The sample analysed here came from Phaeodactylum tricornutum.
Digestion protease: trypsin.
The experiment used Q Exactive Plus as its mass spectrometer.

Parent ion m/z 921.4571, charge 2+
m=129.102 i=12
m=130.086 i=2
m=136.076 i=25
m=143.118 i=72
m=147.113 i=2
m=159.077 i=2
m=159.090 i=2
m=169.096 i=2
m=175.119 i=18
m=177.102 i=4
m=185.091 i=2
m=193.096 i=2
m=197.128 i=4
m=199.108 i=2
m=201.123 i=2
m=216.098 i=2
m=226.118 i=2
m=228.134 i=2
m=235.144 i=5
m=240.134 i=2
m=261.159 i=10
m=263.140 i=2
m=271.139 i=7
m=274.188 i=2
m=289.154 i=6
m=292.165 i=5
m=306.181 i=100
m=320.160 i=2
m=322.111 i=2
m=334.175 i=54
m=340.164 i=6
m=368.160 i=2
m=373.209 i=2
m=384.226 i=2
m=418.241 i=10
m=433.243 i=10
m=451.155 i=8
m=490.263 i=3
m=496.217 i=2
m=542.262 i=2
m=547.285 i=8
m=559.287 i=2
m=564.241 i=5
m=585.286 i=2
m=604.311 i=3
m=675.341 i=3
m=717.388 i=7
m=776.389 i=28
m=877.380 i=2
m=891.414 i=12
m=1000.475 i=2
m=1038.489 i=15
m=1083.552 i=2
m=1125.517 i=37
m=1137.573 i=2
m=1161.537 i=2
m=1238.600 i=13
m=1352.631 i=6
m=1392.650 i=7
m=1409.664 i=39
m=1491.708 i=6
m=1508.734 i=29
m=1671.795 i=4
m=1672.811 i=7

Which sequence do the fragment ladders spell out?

Precursor m/z 921.4571 at 2+ works out to 1840.900 Da neutral mass.

y series | from C-terminus | start H2O + H+ (19.018):
y1 175.119: +156.101 = R
y2 274.188: +99.069 = V
y4 418.241: +144.053 = maybe G + S; order not shown
y5 547.285: +129.044 = E
y6 675.341: +128.056 = Q
y7 776.389: +101.048 = T
y8 891.414: +115.025 = D
y9 1038.489: +147.075 = F
y10 1125.517: +87.028 = S
y11 1238.600: +113.083 = L/I
y12 1352.631: +114.031 = N
y13 1409.664: +57.033 = G
y14 1508.734: +99.070 = V
y15 1671.795: +163.061 = Y
The gap from the last y ion to the whole peptide (MH+) is 170.11, which corresponds to L/I with the terminal +57.02

Series: b; read from: N-terminus; start: a proton (1.007):
b2 334.175: +333.168 = maybe F + W; order not shown
b3 433.243: +99.068 = V
b4 490.263: +57.020 = G
b5 604.311: +114.048 = N
b6 717.388: +113.077 = L/I

Partial sequence: (+57.02)-LYVGNLSFDTQE[144.053]VR. L = Leu or Ile.

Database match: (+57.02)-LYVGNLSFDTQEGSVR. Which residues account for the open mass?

144.053: GS, 144.053 by calculation
The peptide's calculated mass is 1840.896 Da.

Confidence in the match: probable
Assigned peaks:
  136.076 Y immonium
  143.118 a1
  175.119 y1
  201.123 internal LS
  228.134 internal NL
  235.144 internal YV-CO
  263.140 internal YV
  271.139 internal VGN
  274.188 y2
  306.181 a2
  320.160 internal YVG
  334.175 b2
  384.226 internal VGNL
  418.241 y4
  433.243 b3
  490.263 b4
  547.285 y5
  604.311 b5
  675.341 y6
  717.388 b6
  776.389 y7
  891.414 y8
  1038.489 y9
  1125.517 y10
  1238.600 y11
  1352.631 y12
  1392.650 y13-NH3
  1409.664 y13
  1491.708 y14-NH3
  1508.734 y14
  1671.795 y15
  1672.811 y15 M+1